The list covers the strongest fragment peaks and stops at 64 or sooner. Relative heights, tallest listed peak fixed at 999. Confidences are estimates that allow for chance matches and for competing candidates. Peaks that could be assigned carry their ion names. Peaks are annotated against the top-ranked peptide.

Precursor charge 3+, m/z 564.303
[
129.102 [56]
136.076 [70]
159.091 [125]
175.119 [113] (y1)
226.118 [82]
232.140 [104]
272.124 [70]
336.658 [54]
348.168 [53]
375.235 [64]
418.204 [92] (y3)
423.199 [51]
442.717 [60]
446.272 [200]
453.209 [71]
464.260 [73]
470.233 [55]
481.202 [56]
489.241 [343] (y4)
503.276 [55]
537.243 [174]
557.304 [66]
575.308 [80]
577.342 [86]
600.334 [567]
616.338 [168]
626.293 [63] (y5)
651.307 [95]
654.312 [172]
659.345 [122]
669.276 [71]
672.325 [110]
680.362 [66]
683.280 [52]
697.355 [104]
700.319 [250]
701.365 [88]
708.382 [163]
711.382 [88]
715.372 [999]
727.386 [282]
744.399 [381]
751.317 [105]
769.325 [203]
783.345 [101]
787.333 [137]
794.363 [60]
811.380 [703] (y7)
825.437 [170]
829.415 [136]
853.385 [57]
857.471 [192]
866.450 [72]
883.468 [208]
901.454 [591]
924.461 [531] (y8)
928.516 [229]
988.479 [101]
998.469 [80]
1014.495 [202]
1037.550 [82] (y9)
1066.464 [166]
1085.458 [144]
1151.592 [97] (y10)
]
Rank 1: IAAGVGANLIGQHAQDR
Posterior probability: 0.99
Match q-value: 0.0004 | Precursor neutral mass: 1689.887 Da | Residues the ladder does not order: I1-A7, G11-Q12, Q15-D16

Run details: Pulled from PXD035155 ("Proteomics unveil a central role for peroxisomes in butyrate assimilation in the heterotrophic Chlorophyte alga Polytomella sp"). Material from Polytomella sp. SAG 198.80 was analysed. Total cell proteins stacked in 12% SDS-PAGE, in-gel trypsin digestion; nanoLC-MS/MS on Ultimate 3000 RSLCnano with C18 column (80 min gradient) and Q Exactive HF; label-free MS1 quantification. Recorded for this sample: strain: SAG 198.80; material: cells; medium: HAP medium with acetate (1 gC/L); time: exponential growth phase. Proteins were proteolysed with trypsin. Measured on Q Exactive HF.